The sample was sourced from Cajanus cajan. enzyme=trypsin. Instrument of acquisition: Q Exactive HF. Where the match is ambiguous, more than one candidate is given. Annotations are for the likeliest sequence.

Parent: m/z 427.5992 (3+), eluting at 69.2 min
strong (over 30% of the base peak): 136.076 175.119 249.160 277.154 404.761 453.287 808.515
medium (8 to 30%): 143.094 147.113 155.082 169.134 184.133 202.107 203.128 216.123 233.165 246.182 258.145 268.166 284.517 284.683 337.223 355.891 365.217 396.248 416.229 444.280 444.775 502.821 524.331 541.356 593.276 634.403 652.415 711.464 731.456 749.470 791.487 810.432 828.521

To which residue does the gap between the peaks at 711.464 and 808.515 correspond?
Observed difference: 97.051. Matching residue: proline (P). Residue mass: 97.053.

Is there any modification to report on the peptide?
The answer is no.

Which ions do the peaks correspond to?
175.119 -> y1+ +R, 541.356 -> y4+ +PLR, 711.464 -> y6+ +GI, 808.515 -> y7+ +P, 404.761 -> y7++, 453.287 -> y8++ +P, 502.821 -> y9++ +V, 277.154 -> b2+ +IY, 524.331 -> y4-NH3+, 791.487 -> y7-NH3+, 396.248 -> y7-NH3++, 444.775 -> y8-NH3++, 249.160 -> a2+, 155.082 -> internal-PG, 268.166 -> internal-PGI, 365.217 -> internal-PPGI, 634.403 -> internal-PGIPLR, 136.076 -> Imm-Y

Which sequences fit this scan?
IYVPPGIPLRR
Conf.: 0.99
Alternatives: none

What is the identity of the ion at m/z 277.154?
m/z 277.154 is due to b2+, that is, the first 2 residues (IY), charge 1+.

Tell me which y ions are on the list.
y1, y4, y6, y7, y8 and y9.